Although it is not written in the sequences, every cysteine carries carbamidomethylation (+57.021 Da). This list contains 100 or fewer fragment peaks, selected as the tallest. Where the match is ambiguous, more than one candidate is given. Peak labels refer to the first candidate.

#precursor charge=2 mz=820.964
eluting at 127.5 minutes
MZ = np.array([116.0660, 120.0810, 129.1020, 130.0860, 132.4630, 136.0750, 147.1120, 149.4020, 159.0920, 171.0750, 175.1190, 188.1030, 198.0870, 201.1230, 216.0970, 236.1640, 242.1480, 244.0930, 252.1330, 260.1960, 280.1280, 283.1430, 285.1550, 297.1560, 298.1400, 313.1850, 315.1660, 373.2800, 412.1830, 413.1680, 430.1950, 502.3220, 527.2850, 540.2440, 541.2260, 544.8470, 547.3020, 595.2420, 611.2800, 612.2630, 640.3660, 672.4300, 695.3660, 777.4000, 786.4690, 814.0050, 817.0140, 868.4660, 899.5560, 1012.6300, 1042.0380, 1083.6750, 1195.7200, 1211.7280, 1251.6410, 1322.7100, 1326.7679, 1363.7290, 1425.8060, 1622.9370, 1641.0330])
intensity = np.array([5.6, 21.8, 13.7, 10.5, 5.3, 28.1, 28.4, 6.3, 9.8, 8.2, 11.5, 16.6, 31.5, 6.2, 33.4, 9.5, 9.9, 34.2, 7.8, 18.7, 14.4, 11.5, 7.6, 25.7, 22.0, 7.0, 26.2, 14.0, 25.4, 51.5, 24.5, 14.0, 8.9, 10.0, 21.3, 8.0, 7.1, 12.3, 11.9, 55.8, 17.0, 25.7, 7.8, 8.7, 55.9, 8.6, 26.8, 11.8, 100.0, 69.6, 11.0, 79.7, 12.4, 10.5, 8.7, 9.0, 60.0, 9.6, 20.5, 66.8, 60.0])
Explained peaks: 147.11 (y1 +K), 260.20 (y2 +L), 373.28 (y3 +L), 502.32 (y4 +E), 672.43 (y6 +GL), 786.47 (y7 +N), 899.56 (y8 +L), 1012.63 (y9 +L), 1083.68 (y10 +A), 1211.73 (y11 +Q), 1326.77 (y12 +D), 1425.81 (y13 +V), 216.10 (b2 +QS), 315.17 (b3 +V), 430.20 (b4 +D), 129.10 (y1-H2O), 130.09 (y1-NH3), 198.09 (b2-H2O), 297.16 (b3-H2O), 298.14 (b3-NH3), 412.18 (b4-H2O), 413.17 (b4-NH3), 540.24 (b5-H2O), 541.23 (b5-NH3), 611.28 (b6-H2O), 612.26 (b6-NH3), 1363.73 (b13-H2O), 188.10 (a2), 244.09 (internal DQ), 285.16 (internal LNG), 313.19 (internal QAL)
Possible identities:
1. QSVDQALLNGLELLK [confident]
PTMs: none
Formula: C72H125N19O24
Theoretical neutral mass: 1639.9145 Da
Matched intensity: 68%
Residues the ladder does not order: Q1-S2, G10-L11

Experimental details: The sample was prepared from Rattus norvegicus. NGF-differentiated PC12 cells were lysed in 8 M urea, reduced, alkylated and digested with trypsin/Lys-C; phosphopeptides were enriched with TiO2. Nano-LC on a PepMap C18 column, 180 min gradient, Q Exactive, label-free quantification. The proteins had been digested by trypsin. Note that the instrument was Q Exactive.